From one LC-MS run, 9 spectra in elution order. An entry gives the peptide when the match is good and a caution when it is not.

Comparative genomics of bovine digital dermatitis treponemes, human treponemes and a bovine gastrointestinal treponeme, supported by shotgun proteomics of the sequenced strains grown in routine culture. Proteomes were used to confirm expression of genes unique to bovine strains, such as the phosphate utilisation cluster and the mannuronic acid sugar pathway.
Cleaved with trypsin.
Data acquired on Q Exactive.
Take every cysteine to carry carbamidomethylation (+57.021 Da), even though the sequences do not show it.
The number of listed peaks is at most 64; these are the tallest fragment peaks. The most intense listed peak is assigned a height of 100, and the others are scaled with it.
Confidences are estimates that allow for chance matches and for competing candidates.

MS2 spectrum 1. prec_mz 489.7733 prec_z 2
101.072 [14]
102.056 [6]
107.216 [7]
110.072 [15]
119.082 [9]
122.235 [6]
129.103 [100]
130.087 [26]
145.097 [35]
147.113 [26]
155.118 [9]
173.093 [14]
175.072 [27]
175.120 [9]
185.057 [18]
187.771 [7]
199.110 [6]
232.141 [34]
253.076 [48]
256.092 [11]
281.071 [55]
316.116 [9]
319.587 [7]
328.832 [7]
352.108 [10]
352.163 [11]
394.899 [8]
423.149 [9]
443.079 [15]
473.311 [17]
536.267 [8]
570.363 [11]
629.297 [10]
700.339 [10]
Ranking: not identified

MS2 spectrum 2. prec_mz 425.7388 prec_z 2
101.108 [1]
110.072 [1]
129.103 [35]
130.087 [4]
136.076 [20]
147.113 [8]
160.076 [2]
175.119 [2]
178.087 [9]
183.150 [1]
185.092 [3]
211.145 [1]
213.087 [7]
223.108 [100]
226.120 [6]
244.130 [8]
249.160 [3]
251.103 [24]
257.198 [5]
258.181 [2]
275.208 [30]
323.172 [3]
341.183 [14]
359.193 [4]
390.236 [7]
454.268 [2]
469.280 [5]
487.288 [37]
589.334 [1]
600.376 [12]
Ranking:
1. SYIPDKK (confidence 90%)
Precursor error: +4.0 ppm; Backbone bonds with an ion: 5 of 6
Annotation:
101.108 [1] = immonium K
110.072 [1] = none
129.103 [35] = y1-H2O
130.087 [4] = y1-NH3
136.076 [20] = immonium Y
147.113 [8] = y1
160.076 [2] = none
175.119 [2] = none
178.087 [9] = none
183.150 [1] = internal-IP-CO
185.092 [3] = internal-PD-CO
211.145 [1] = internal-IP
213.087 [7] = internal-PD
223.108 [100] = a2
226.120 [6] = none
244.130 [8] = internal-DK
249.160 [3] = none
251.103 [24] = b2
257.198 [5] = y2-H2O
258.181 [2] = y2-NH3
275.208 [30] = y2
323.172 [3] = none
341.183 [14] = internal-PDK
359.193 [4] = none
390.236 [7] = y3
454.268 [2] = internal-IPDK
469.280 [5] = y4-H2O
487.288 [37] = y4
589.334 [1] = none
600.376 [12] = y5

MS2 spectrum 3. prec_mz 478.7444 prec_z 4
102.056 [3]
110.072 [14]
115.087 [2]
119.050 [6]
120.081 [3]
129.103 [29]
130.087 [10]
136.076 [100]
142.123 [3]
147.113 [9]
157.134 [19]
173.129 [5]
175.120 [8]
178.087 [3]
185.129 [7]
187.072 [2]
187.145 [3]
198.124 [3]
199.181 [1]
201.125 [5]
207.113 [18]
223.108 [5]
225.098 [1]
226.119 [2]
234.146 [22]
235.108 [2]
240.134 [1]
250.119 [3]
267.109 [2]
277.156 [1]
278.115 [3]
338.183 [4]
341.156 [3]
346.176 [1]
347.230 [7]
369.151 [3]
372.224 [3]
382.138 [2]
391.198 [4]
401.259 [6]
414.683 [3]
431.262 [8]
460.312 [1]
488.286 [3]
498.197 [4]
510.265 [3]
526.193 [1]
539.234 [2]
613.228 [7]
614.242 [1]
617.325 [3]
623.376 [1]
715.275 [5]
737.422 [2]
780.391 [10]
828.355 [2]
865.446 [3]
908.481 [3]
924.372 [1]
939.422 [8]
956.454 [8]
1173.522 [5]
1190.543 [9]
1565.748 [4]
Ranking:
1. LAYSGSHEDSKNYLISK (confidence 90%)
Precursor error: +5.8 ppm; Backbone bonds with an ion: 7 of 16
Annotation:
102.056 [3] = immonium E
110.072 [14] = immonium H
115.087 [2] = none
119.050 [6] = none
120.081 [3] = none
129.103 [29] = y1-H2O
130.087 [10] = y1-NH3
136.076 [100] = immonium Y
142.123 [3] = none
147.113 [9] = y1
157.134 [19] = a2
173.129 [5] = internal-IS-CO
175.120 [8] = none
178.087 [3] = none
185.129 [7] = b2
187.072 [2] = none
187.145 [3] = none
198.124 [3] = none
199.181 [1] = none
201.125 [5] = internal-IS
207.113 [18] = internal-AY-CO
223.108 [5] = none
225.098 [1] = internal-SH
226.119 [2] = none
234.146 [22] = y2
235.108 [2] = internal-AY
240.134 [1] = none
250.119 [3] = internal-NY-CO
267.109 [2] = internal-HE
277.156 [1] = internal-YL
278.115 [3] = internal-NY
338.183 [4] = none
341.156 [3] = none
346.176 [1] = none
347.230 [7] = y3
369.151 [3] = internal-SGSH
372.224 [3] = none
382.138 [2] = internal-HED
391.198 [4] = internal-NYL
401.259 [6] = none
414.683 [3] = none
431.262 [8] = none
460.312 [1] = y4
488.286 [3] = none
498.197 [4] = none
510.265 [3] = none
526.193 [1] = none
539.234 [2] = none
613.228 [7] = none
614.242 [1] = none
617.325 [3] = none
623.376 [1] = y5
715.275 [5] = none
737.422 [2] = y6
780.391 [10] = none
828.355 [2] = none
865.446 [3] = none
908.481 [3] = none
924.372 [1] = none
939.422 [8] = none
956.454 [8] = none
1173.522 [5] = none
1190.543 [9] = none
1565.748 [4] = b14
Probable co-eluting peptide: LTGEQKYEEALR, 3+, precursor 479.59. Ions: y1 175.120, y4 488.286, y5 617.325, y6 780.391, y7 908.481

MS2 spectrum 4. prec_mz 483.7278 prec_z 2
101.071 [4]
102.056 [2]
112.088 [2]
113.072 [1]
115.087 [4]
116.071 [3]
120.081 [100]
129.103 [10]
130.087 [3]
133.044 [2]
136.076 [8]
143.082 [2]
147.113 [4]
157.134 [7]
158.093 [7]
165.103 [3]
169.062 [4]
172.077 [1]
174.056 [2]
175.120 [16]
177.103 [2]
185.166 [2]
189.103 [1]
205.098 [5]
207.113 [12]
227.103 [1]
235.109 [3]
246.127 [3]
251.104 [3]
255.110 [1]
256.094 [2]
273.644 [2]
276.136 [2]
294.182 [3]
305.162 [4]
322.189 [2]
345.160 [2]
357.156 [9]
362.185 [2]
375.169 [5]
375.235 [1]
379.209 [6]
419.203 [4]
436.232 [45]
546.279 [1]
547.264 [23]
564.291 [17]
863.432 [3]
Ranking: not identified

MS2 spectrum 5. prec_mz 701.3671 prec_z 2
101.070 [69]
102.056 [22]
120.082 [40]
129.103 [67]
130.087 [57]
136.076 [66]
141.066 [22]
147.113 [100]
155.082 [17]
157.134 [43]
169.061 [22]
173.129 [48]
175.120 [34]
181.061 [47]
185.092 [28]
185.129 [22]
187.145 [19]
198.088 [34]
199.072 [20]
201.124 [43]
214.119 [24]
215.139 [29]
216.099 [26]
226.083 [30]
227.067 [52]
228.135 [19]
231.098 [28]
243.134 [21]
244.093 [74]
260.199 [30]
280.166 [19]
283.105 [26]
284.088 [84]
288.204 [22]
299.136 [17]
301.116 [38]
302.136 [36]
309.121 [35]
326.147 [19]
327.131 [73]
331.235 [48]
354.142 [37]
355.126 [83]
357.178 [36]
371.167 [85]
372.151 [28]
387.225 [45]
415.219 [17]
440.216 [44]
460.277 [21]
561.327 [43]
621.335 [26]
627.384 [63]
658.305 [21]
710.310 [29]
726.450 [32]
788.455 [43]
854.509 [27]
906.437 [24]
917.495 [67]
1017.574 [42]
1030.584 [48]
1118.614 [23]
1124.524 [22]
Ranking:
1. TNPATNEITAEIK (confidence 90%)
Precursor error: +3.5 ppm; Backbone bonds with an ion: 6 of 12
Annotation:
101.070 [69] = none
102.056 [22] = immonium E
120.082 [40] = none
129.103 [67] = y1-H2O
130.087 [57] = y1-NH3
136.076 [66] = none
141.066 [22] = none
147.113 [100] = y1
155.082 [17] = none
157.134 [43] = none
169.061 [22] = none
173.129 [48] = none
175.120 [34] = none
181.061 [47] = none
185.092 [28] = none
185.129 [22] = none
187.145 [19] = none
198.088 [34] = b2-H2O
199.072 [20] = b2-NH3
201.124 [43] = none
214.119 [24] = none
215.139 [29] = none
216.099 [26] = b2
226.083 [30] = none
227.067 [52] = none
228.135 [19] = none
231.098 [28] = none
243.134 [21] = none
244.093 [74] = none
260.199 [30] = y2
280.166 [19] = none
283.105 [26] = none
284.088 [84] = none
288.204 [22] = none
299.136 [17] = none
301.116 [38] = none
302.136 [36] = none
309.121 [35] = none
326.147 [19] = none
327.131 [73] = none
331.235 [48] = none
354.142 [37] = none
355.126 [83] = none
357.178 [36] = none
371.167 [85] = none
372.151 [28] = none
387.225 [45] = none
415.219 [17] = none
440.216 [44] = none
460.277 [21] = y4
561.327 [43] = y5
621.335 [26] = none
627.384 [63] = none
658.305 [21] = none
710.310 [29] = b7-H2O
726.450 [32] = none
788.455 [43] = none
854.509 [27] = none
906.437 [24] = none
917.495 [67] = y8
1017.574 [42] = none
1030.584 [48] = none
1118.614 [23] = none
1124.524 [22] = b11-H2O

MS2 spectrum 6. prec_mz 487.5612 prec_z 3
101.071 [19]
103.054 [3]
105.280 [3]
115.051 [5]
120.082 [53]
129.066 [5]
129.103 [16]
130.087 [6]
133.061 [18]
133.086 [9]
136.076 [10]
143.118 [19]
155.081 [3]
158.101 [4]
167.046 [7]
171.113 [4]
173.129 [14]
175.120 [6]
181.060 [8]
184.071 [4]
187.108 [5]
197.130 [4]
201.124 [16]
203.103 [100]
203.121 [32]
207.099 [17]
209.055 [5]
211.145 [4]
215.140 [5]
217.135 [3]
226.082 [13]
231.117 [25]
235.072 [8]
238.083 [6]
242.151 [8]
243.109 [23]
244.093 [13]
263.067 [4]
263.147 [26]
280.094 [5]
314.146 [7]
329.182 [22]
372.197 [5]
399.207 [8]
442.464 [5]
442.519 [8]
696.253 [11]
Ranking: unassigned

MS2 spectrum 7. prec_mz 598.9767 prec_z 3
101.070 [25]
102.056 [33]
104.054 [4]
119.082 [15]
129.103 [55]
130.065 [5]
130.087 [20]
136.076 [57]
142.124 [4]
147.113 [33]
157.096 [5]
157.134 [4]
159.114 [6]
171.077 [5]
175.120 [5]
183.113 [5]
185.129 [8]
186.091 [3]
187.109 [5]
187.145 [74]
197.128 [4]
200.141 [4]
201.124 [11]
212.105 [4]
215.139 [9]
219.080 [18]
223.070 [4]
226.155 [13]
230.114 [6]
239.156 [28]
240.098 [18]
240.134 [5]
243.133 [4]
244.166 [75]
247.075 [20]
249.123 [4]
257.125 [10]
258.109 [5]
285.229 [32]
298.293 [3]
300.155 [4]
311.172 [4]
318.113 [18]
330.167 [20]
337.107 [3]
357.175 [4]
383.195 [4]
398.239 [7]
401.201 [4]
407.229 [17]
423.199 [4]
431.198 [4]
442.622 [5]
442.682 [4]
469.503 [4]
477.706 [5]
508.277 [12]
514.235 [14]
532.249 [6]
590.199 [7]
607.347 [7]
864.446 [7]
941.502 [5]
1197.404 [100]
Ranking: no peptide assigned

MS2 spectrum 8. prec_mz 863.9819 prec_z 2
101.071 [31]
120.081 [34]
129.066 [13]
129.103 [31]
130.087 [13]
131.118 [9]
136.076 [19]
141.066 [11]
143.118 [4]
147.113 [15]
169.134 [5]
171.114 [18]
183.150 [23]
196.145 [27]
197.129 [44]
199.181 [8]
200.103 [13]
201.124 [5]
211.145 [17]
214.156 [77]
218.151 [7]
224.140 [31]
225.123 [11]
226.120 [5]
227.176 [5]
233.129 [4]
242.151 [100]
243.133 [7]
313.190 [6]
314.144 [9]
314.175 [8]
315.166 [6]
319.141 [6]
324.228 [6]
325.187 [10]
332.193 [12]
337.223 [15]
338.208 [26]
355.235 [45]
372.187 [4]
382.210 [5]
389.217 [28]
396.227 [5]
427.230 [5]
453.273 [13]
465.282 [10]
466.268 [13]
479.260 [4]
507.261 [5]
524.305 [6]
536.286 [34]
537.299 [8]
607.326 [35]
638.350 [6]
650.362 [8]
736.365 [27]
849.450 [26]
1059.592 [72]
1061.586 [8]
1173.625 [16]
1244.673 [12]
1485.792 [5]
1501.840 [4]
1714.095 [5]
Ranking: no reliable match

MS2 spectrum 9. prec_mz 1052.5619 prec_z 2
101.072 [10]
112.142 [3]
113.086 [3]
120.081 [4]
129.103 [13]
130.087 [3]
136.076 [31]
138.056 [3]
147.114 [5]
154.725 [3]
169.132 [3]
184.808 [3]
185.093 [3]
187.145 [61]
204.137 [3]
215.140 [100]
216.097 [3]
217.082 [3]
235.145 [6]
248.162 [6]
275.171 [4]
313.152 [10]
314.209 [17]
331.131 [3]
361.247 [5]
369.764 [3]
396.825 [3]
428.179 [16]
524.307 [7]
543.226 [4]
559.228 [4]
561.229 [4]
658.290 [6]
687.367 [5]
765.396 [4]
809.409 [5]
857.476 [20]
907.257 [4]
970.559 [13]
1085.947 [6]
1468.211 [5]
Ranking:
1. TIVYPSQDMVLGLYYLTK (confidence 98%)
Precursor error: +6.2 ppm; Backbone bonds with an ion: 9 of 17
Annotation:
101.072 [10] = immonium Q
112.142 [3] = none
113.086 [3] = none
120.081 [4] = none
129.103 [13] = y1-H2O
130.087 [3] = y1-NH3
136.076 [31] = immonium Y
138.056 [3] = none
147.114 [5] = y1
154.725 [3] = none
169.132 [3] = none
184.808 [3] = none
185.093 [3] = internal-PS
187.145 [61] = a2
204.137 [3] = none
215.140 [100] = b2
216.097 [3] = internal-SQ
217.082 [3] = none
235.145 [6] = none
248.162 [6] = y2
275.171 [4] = none
313.152 [10] = internal-PSQ
314.209 [17] = b3
331.131 [3] = none
361.247 [5] = y3
369.764 [3] = none
396.825 [3] = none
428.179 [16] = internal-PSQD
524.307 [7] = y4
543.226 [4] = none
559.228 [4] = none
561.229 [4] = none
658.290 [6] = internal-PSQDMV
687.367 [5] = y5
765.396 [4] = none
809.409 [5] = none
857.476 [20] = y7
907.257 [4] = none
970.559 [13] = y8
1085.947 [6] = none
1468.211 [5] = none